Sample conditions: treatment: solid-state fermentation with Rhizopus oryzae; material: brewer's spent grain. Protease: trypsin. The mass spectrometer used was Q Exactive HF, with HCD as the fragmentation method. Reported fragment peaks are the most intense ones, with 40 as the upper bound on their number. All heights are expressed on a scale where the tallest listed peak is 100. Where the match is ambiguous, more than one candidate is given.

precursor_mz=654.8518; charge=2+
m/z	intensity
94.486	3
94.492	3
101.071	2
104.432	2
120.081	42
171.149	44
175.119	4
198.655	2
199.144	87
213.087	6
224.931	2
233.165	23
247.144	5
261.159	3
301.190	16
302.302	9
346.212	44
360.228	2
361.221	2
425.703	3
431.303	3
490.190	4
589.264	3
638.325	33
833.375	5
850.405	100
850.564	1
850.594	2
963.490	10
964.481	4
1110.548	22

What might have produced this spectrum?
VVFIPDYNVSR
Assignment confidence: secure

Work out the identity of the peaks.
175.12 -> y1, 361.22 -> y3, 638.33 -> y5, 850.41 -> y7, 425.70 -> y7²⁺, 963.49 -> y8, 1110.55 -> y9, 199.14 -> b2, 346.21 -> b3, 833.38 -> y7-NH3, 171.15 -> a2, 213.09 -> PD internal, 233.17 -> FI-CO internal, 247.14 -> VF internal, 261.16 -> FI internal, 360.23 -> VFI internal, 490.19 -> PDYN internal, 589.26 -> PDYNV internal, 120.08 -> imm. F

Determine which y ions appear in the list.
y1, y3, y5, y7, y8 and y9.

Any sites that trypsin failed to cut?
No, none.